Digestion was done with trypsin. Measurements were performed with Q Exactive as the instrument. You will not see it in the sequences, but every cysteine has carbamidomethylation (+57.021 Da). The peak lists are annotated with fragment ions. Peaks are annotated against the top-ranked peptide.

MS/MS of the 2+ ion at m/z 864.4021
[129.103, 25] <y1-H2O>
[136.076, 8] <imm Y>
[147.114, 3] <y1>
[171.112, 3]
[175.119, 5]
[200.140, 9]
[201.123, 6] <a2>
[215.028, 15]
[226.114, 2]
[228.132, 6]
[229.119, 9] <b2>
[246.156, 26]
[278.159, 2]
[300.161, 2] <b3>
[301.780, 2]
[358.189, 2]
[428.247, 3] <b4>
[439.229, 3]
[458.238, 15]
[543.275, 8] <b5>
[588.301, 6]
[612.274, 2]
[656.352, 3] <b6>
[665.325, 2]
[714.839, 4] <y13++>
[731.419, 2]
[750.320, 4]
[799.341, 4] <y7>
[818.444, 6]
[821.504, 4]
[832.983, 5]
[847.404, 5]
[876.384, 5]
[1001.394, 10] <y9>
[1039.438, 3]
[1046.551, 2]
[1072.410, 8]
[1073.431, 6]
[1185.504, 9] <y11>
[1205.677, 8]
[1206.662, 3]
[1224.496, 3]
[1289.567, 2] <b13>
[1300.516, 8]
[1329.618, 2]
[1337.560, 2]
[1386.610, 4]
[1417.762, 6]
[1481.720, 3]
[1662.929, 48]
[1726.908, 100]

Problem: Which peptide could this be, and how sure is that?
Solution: {"DLAKDIASDTSGDYEK": "firm, 99%"}

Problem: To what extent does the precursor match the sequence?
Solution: The error is -0.1 ppm relative to the theoretical m/z of 864.4021.

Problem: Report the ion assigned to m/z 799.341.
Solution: The ion observed at m/z 799.341 is y7. It represents the last 7 residues (TSGDYEK), charge 1+.

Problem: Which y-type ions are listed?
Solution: y1, y7, y9, y11 and y13.

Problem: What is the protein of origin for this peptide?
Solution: Annexin A1 (ANXA1, P46193), residues 163 to 178 (other genes whose proteins hold it: 1).